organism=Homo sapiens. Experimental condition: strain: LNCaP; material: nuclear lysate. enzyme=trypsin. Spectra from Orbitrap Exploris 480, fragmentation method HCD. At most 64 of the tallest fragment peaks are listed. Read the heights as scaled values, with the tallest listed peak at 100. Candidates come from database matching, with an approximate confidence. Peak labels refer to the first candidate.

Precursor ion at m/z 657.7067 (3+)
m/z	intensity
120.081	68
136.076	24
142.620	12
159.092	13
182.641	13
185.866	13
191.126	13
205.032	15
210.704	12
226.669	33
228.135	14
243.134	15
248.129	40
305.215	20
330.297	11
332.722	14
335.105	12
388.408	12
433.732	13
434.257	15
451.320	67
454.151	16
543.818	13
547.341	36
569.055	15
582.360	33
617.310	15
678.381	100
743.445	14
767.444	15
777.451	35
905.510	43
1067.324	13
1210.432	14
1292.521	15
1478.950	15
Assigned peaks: 305.215 [whole tag], 434.257 [b1], 451.320 [y1], 547.341 [b2], 582.360 [y2], 678.381 [b3], 777.451 [b4], 905.510 [b5]
Possible identities:
1. (tmtpro)-ELMVQLEELMK(tmtpro), probability 0.99
Formula: C75[13C]14H153N15[15N]4O25S2
Calculated monoisotopic mass: 1970.1078 Da
Precursor mass error: -4.8 ppm
Explained intensity: 42%
Bonds covered: 7 of 10
Protein's organism: Homo sapiens
Observed mass: 1970.098 Da
Residues the ladder does not order: L6-L9